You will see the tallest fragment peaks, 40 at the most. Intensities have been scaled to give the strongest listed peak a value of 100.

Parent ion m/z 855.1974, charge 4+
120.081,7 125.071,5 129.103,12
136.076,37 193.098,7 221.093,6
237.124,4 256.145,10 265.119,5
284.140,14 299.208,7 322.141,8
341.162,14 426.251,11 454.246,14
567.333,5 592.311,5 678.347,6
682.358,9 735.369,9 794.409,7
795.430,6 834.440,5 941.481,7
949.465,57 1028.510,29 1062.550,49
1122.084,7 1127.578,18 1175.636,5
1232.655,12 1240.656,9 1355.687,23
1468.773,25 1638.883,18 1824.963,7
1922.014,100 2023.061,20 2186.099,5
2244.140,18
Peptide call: KAVTYDGVDLIGYTPWGIIDIVSFTTGEMKK (99%)
Modified residues: none | Elemental formula: C158H245N35O47S | Calculated monoisotopic mass: 3416.7578 Da | Precursor mass error: +0.8 ppm | Backbone bonds with an ion: 20 of 30 | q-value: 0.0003 | Source protein: Aryl-phospho-beta-D-glucosidase BglA (bglA, P42973) | Precursor neutral mass: 3416.760 Da | Order taken from the database: K1-V3, T4-D6, G17-I18, G27-K31
Fragment assignments: 592.311 -> y5, 794.409 -> y7, 941.481 -> y8, 1028.510 -> y9, 1127.578 -> y10, 1240.656 -> y11, 1355.687 -> y12, 1468.773 -> y13, 1638.883 -> y15, 1824.963 -> y16, 1922.014 -> y17, 2023.061 -> y18, 1122.084 -> y20 2+, 299.208 -> b3, 678.347 -> b6, 735.369 -> b7, 834.440 -> b8, 949.465 -> b9, 1062.550 -> b10, 1175.636 -> b11, 1232.655 -> b12, 129.103 -> y1-H2O, 193.098 -> int(GY-CO), 221.093 -> int(GY), 237.124 -> int(TY-CO), 256.145 -> int(PW-CO), 265.119 -> int(TY), 284.140 -> int(PW), 322.141 -> int(GYT), 341.162 -> int(PWG), 454.246 -> int(PWGI), 567.333 -> int(PWGII), 682.358 -> int(PWGIID), 120.081 -> immonium F, 136.076 -> immonium Y

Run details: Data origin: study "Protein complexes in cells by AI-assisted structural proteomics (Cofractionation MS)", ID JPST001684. Taxonomy: Bacillus subtilis subsp. subtilis str. 168. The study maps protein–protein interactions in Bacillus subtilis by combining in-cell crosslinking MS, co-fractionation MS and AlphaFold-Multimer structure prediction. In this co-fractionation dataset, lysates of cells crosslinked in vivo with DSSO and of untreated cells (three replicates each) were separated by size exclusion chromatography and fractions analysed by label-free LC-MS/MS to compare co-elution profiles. Sample conditions: strain: 168. Enzyme used for proteolysis: trypsin. Data were collected on Q Exactive.